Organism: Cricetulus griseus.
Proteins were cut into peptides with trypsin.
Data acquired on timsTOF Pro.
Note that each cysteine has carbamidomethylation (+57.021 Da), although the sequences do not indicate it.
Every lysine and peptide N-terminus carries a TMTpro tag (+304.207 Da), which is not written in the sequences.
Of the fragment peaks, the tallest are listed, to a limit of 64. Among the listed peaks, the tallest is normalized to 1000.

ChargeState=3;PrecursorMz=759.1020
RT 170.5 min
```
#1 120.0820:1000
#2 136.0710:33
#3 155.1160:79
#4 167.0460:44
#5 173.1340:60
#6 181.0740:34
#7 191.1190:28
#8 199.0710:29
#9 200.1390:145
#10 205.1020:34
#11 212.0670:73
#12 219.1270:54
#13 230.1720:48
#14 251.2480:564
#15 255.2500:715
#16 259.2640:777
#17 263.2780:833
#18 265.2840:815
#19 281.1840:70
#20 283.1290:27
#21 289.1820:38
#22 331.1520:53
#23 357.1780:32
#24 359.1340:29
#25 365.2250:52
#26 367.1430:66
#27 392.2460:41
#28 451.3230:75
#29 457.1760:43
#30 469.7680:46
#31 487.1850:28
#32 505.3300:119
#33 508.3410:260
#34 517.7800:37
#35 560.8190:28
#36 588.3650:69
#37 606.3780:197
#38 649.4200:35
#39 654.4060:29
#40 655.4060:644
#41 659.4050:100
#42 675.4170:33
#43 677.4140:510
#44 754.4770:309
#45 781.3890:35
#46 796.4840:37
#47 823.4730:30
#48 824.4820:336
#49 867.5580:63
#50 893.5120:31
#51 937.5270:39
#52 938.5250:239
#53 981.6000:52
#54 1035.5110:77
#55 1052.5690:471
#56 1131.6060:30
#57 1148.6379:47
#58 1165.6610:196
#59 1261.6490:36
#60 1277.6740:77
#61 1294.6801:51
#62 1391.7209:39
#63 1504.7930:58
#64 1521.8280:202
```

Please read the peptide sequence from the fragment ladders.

Precursor m/z 759.1020, charge 3+, neutral mass 2274.284 Da.

The y ions, taken from the C-terminus, build up from water plus a proton (19.018):
y1 451.3230: +432.3052 = K(+304.21)
y2 508.3410: +57.0180 = G
y3 655.4060: +147.0650 = F
y4 754.4770: +99.0710 = V
y5 867.5580: +113.0810 = L/I
y6 981.6000: +114.0420 = N
Step from the final y ion to the whole peptide (MH+): 1293.69 = a gap, not read here

b ladder as read from the N-terminus, with a proton (1.007) as the base:
b1 392.2460: +391.2387 = S with the terminal +304.21
b2 505.3300: +113.0840 = L/I
b3 606.3780: +101.0480 = T
b4 677.4140: +71.0360 = A
b5 824.4820: +147.0680 = F
b6 938.5250: +114.0430 = N
b7 1052.5690: +114.0440 = N
b8 1165.6610: +113.0920 = L/I
b? 1521.8280: +356.1670 = a gap, not read here

From b 1165.6610, y 981.6000 and the neutral mass: 129.04 = E

Match: SLTAFNNLENLVFGK, calculated mass 2274.287 Da. The masses do not tell L from I, so that choice is not read from the ladders.

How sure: 99%
Labelled peaks:
120.0820 → imm F
655.4060 → y3
677.4140 → b4
1052.5690 → b7
824.4820 → b5
754.4770 → y4
508.3410 → y2
938.5250 → b6
1521.8280 → b11
606.3780 → b3
1165.6610 → b8
505.3300 → b2
659.4050 → b4-H2O
1277.6740 → b9-NH3
451.3230 → y1
588.3650 → b3-H2O
867.5580 → y5
1504.7930 → b11-NH3
981.6000 → y6
392.2460 → b1
1391.7209 → b10-NH3
796.4840 → a5
649.4200 → a4
357.1780 → int(NLE)